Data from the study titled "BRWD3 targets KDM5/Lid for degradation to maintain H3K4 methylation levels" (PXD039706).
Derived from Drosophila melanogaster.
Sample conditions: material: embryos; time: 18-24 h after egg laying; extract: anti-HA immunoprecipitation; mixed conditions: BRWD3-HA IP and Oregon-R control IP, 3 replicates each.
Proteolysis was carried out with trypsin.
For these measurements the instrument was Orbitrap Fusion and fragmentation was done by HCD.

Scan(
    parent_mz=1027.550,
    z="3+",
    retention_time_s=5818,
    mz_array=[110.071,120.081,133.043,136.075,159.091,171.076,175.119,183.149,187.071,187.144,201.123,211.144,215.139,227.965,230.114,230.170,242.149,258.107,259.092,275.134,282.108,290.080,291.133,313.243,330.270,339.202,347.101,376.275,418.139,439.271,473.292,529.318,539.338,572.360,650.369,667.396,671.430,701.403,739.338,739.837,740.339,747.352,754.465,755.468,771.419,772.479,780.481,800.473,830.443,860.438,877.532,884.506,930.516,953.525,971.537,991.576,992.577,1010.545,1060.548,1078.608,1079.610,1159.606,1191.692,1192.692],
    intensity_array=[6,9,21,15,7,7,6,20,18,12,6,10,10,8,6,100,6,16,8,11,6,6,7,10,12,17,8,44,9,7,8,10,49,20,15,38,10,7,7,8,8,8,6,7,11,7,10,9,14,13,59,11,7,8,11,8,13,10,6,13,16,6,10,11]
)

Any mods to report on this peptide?
Yes, this peptide has carbamidomethylation on C4, a TMT 6/10/11-plex tag on K11 and a TMT 6/10/11-plex tag on K23.

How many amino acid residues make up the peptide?
A total of 23 residues.

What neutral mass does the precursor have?
The m/z less the proton mass (1.00728), all multiplied by 3, is 3079.628 Da.

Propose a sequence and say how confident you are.
AGEC[Carbamidomethyl]TEEEVDK[TMT6plex]VVTIISNPLQYK[TMT6plex]
Estimated confidence: 99%
Other candidates: none

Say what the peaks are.
376.275 (y1), 539.338 (y2), 667.396 (y3), 780.481 (y4), 877.532 (y5), 439.271 (y5++), 991.576 (y6), 1078.608 (y7), 1191.692 (y8), 258.107 (b3), 418.139 (b4), 739.338 (b11++), 650.369 (y3-NH3), 230.114 (a3), 339.202 (PLQ internal), 347.101 (GEC[Carbamidomethyl] internal), 572.360 (VDK[TMT6plex] internal), 671.430 (VDK[TMT6plex]V internal), 701.403 (EVDK[TMT6plex] internal), 133.043 (C(cam) immonium), 136.075 (Y immonium), 230.170 (whole tag), 739.837 (b11++ isotope), 740.339 (b11++ 2nd isotope), 1079.610 (y7 isotope), 1192.692 (y8 isotope)

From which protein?
Small ribosomal subunit protein uS13 (RpS18, P41094), residues 56 to 78; it is shared, with other genes numbering 2.

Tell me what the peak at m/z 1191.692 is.
That peak, m/z 1191.692, is y8: the last 8 residues (ISNPLQYK), charge 1+.

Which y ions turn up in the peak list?
y1, y2, y3, y4, y5, y6, y7 and y8.